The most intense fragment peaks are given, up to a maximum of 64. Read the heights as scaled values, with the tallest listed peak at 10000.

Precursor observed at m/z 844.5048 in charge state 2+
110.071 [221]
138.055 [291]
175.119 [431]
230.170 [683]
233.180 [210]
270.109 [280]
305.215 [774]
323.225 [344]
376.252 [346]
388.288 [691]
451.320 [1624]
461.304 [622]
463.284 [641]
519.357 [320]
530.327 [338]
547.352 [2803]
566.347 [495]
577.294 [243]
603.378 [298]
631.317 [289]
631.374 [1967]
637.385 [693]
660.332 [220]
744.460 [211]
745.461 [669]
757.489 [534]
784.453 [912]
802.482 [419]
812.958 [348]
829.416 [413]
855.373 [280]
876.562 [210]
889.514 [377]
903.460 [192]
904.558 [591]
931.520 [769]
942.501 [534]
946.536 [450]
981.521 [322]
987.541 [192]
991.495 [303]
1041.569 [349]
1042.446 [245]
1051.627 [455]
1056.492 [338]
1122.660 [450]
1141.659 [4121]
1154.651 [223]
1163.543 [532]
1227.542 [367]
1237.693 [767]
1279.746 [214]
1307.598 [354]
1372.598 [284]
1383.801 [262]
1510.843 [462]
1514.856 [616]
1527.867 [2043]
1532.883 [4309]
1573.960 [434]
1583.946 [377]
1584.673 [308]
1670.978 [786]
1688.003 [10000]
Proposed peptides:
1. NK[TMTpro]PLFFADK[TMTpro] (confidence 99%)
Modifications: a TMTpro tag on K2 and a TMTpro tag on K9
Theoretical neutral mass: 1686.9954 Da
Error: -0.2 ppm
Matched intensity: 52%
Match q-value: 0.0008
Precursor neutral mass: 1686.995 Da
Order taken from the database: P3-L4
Peak assignments: 305.215 whole tag; 451.320 y1; 519.357 a2; 530.327 b2-NH3; 547.352 b2; 566.347 y2; 637.385 y3; 757.489 b4; 784.453 y4; 876.562 a5; 904.558 b5; 931.520 y5; 1051.627 b6; 1122.660 b7; 1141.659 y7; 1237.693 b8; 1573.960 y8; 1688.003 parent

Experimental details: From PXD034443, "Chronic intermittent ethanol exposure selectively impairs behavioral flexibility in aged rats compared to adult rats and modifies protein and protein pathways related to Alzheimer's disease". Sampled organism(s): Rattus norvegicus. Recorded for this sample: material: hippocampus; time: young adult (8 weeks old at start); tmt mix: ethanol gavage and water gavage rats; fraction: 11. The digesting enzyme was trypsin. Data acquired on Q Exactive HF.